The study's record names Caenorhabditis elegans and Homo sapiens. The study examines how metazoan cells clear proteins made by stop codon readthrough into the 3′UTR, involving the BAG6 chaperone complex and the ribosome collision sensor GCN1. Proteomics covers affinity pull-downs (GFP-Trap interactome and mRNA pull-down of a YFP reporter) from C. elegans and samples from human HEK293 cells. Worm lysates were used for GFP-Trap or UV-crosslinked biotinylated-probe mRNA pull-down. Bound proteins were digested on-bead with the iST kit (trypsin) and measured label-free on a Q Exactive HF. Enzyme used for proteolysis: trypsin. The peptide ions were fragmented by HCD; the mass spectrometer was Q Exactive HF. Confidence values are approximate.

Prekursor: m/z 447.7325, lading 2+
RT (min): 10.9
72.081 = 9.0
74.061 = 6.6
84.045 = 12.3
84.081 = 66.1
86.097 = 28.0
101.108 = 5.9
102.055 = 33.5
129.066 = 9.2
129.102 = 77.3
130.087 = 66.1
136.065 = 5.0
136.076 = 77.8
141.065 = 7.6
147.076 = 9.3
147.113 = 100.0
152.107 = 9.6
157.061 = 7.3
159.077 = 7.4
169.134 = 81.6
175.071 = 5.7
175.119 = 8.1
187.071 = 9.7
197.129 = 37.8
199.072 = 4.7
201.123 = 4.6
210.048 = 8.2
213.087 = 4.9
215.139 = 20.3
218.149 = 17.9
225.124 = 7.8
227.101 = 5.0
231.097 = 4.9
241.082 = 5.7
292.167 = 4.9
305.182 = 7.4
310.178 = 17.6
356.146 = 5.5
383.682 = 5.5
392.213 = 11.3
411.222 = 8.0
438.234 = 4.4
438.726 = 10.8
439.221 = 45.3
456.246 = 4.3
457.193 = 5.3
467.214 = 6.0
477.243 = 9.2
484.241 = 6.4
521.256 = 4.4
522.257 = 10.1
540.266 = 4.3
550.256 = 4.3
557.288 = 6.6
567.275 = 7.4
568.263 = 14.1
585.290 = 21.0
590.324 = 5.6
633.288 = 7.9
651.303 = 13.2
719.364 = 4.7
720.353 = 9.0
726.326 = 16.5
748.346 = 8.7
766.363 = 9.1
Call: TVPGTEYK 0.50 / VINEEYK 0.40
Different peptides fit this precursor.
Observed mass: 893.450 Da
Matched peaks for the first candidate:
72.081 = 9.0 [imm. V]
74.061 = 6.6 [a1+]
84.045 = 12.3 [imm. E-H2O]
84.081 = 66.1 [imm. K-NH3]
86.097 = 28.0 [n/a]
101.108 = 5.9 [imm. K]
102.055 = 33.5 [imm. E]
129.066 = 9.2 [n/a]
129.102 = 77.3 [y1-H2O+]
130.087 = 66.1 [y1-NH3+]
136.065 = 5.0 [n/a]
136.076 = 77.8 [imm. Y]
141.065 = 7.6 [n/a]
147.076 = 9.3 [n/a]
147.113 = 100.0 [y1+]
152.107 = 9.6 [n/a]
157.061 = 7.3 [n/a]
159.077 = 7.4 [n/a]
169.134 = 81.6 [n/a]
175.071 = 5.7 [n/a]
175.119 = 8.1 [n/a]
187.071 = 9.7 [n/a]
197.129 = 37.8 [n/a]
199.072 = 4.7 [n/a]
201.123 = 4.6 [b2+]
210.048 = 8.2 [n/a]
213.087 = 4.9 [n/a]
215.139 = 20.3 [n/a]
218.149 = 17.9 [n/a]
225.124 = 7.8 [n/a]
227.101 = 5.0 [n/a]
231.097 = 4.9 [n/a]
241.082 = 5.7 [n/a]
292.167 = 4.9 [y2-H2O+]
305.182 = 7.4 [n/a]
310.178 = 17.6 [y2+]
356.146 = 5.5 [n/a]
383.682 = 5.5 [n/a]
392.213 = 11.3 [n/a]
411.222 = 8.0 [n/a]
438.234 = 4.4 [b5-H2O+]
438.726 = 10.8 [p-H2O++]
439.221 = 45.3 [y3+]
456.246 = 4.3 [b5+]
457.193 = 5.3 [n/a]
467.214 = 6.0 [n/a]
477.243 = 9.2 [n/a]
484.241 = 6.4 [n/a]
521.256 = 4.4 [n/a]
522.257 = 10.1 [y4-H2O+]
540.266 = 4.3 [y4+]
550.256 = 4.3 [n/a]
557.288 = 6.6 [n/a]
567.275 = 7.4 [b6-H2O+]
568.263 = 14.1 [n/a]
585.290 = 21.0 [b6+]
590.324 = 5.6 [n/a]
633.288 = 7.9 [n/a]
651.303 = 13.2 [n/a]
719.364 = 4.7 [n/a]
720.353 = 9.0 [a7+]
726.326 = 16.5 [n/a]
748.346 = 8.7 [b7+]
766.363 = 9.1 [n/a]